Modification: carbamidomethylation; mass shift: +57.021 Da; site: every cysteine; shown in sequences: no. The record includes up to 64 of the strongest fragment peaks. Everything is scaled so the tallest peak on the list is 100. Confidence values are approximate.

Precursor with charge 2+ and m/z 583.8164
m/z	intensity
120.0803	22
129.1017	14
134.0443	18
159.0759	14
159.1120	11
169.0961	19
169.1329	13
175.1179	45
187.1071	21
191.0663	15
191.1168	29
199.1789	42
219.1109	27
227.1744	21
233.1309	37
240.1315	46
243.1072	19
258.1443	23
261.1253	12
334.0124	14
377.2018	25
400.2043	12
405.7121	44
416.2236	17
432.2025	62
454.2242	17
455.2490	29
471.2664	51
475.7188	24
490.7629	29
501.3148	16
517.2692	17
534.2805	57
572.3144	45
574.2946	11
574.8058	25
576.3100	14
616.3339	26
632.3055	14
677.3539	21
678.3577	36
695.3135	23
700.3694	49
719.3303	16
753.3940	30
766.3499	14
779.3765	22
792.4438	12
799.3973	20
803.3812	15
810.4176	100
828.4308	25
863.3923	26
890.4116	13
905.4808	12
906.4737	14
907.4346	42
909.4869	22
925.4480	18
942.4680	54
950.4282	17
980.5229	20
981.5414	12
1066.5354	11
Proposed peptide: VSAVGHDNVIR
Match confidence: 99%
Modifications: none
Elemental formula: C49H83N17O16
Backbone bonds with an ion: 8 of 10
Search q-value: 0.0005
Protein's organism: Caenorhabditis elegans
Measured neutral mass: 1165.618 Da
Order not shown by the fragments: N8-I10
Ions assigned: y(1)+ +R (175.1179), y(4)+ +NVI (501.3148), y(5)+ +D (616.3339), y(6)+ +H (753.3940), y(6)++ (377.2018), y(7)+ +G (810.4176), y(7)++ (405.7121), y(8)+ +V (909.4869), y(8)++ (455.2490), y(9)+ +A (980.5229), y(9)++ (490.7629), y(10)++ +S (534.2805), b(2)+ +VS (187.1071), b(3)+ +A (258.1443), b(2)-H2O+ (169.0961), b(3)-H2O+ (240.1315), a(2)+ (159.1120), parent-H2O++ (574.8058)

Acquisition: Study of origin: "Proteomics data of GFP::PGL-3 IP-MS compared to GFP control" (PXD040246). Taxonomy: Caenorhabditis elegans. The sample: material: embryos; treatment: heat stress (26 °C); extract: GFP-Trap immunoprecipitation. The peptides result from digestion with trypsin. MS/MS on Orbitrap Exploris 480, fragmentation by HCD.